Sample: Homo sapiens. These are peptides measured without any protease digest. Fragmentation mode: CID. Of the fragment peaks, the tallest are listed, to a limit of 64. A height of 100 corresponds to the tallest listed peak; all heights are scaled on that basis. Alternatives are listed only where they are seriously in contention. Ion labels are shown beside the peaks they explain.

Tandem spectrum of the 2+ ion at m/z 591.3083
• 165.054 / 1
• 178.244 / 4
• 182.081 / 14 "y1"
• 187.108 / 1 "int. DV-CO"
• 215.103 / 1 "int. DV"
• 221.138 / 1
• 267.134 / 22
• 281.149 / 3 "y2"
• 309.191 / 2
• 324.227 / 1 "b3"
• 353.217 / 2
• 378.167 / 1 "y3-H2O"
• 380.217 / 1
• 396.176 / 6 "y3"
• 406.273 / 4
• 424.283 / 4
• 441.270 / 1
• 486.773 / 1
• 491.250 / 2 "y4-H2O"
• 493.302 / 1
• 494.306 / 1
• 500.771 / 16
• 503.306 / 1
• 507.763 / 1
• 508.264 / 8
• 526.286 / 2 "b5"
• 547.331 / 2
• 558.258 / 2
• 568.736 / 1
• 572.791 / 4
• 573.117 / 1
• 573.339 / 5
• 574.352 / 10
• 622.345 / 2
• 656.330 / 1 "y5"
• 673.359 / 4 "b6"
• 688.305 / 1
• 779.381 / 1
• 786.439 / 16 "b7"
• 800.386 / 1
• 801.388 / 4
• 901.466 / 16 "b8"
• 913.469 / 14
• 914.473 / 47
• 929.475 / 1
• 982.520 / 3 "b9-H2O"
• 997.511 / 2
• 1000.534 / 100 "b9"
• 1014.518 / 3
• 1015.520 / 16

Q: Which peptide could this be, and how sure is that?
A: LPLDSFIDVY, probability 99%

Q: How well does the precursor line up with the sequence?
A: Computed m/z 591.3081, giving +0.4 ppm error.

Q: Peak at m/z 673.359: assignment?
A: Identity of m/z 673.359: b6 - the first 6 residues (LPLDSF), charge 1+.

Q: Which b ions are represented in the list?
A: b3, b5, b6, b7, b8 and b9.

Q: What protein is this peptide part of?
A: Vacuolar protein sorting-associated protein 37B (VPS37B, Q9H9H4), residues 133 to 142.